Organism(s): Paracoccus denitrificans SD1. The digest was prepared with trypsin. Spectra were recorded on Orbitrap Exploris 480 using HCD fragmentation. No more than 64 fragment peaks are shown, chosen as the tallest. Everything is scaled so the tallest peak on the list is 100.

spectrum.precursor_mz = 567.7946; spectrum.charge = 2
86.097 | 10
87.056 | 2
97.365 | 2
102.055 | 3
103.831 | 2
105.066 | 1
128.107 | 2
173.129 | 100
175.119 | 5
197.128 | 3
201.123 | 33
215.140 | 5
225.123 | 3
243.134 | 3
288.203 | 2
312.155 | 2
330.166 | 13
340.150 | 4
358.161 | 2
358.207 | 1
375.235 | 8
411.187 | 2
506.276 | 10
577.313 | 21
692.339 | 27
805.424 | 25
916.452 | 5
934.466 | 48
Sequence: SIELDAMSLR
Confidence: 99%
Alternatives: none
Modified residues: none
Formula: C47H83N13O17S
Calculated mass: 1133.5751 Da
Error: -0.4 ppm
Intensity explained: 96%
Backbone bonds with an ion: 8 of 9
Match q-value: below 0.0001
Protein match: Histone family protein nucleoid-structuring protein H-NS (Pden_2782, A1B5S2)
Protein's organism: Paracoccus denitrificans
Residues the ladder does not order: S1-I2
Annotated peaks: 86.097: L/I immonium; 102.055: E immonium; 173.129: a2; 175.119: y1; 201.123: b2; 215.140: internal-IE-CO; 225.123: internal-IE-H2O; 243.134: internal-IE; 288.203: y2; 312.155: b3-H2O; 330.166: b3; 340.150: internal-ELD-H2O; 358.161: internal-ELD; 358.207: y3-NH3; 375.235: y3; 506.276: y4; 577.313: y5; 692.339: y6; 805.424: y7; 916.452: y8-H2O; 934.466: y8